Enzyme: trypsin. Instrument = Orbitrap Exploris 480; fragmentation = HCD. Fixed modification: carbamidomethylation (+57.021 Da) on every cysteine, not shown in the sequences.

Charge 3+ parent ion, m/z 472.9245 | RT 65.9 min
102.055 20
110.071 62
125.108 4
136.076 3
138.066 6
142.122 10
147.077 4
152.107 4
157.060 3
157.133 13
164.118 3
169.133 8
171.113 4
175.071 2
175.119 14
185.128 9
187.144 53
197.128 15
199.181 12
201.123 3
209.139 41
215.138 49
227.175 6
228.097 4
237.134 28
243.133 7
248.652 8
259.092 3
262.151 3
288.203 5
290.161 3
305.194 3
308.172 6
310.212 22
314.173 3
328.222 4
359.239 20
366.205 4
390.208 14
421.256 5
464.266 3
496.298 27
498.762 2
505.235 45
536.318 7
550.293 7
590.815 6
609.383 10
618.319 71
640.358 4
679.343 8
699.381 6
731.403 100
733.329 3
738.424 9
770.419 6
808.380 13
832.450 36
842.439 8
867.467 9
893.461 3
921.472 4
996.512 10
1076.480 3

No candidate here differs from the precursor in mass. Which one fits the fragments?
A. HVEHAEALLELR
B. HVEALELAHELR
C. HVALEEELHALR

Answer: C
Tally of matched b and y ions: 5 for A, 9 for B and 20 for C.

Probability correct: 0.99
Identified fragments: imm H at 110.071; a2 at 209.139; b2 at 237.134; y4 at 496.298; imm E at 102.055; y3 at 359.239; y1 at 175.119; b7 at 808.380; y8 at 996.512; y5 at 609.383; y7 at 867.467; y6 at 738.424; y4^2 at 248.652; b6 at 679.343; b5 at 550.293; y10^2 at 590.815; b3 at 308.172; y2 at 288.203; b4 at 421.256; y11^2 at 640.358; b8 at 921.472; y5^2 at 305.194; b3-H2O at 290.161; int ALE at 314.173; y8^2 at 498.762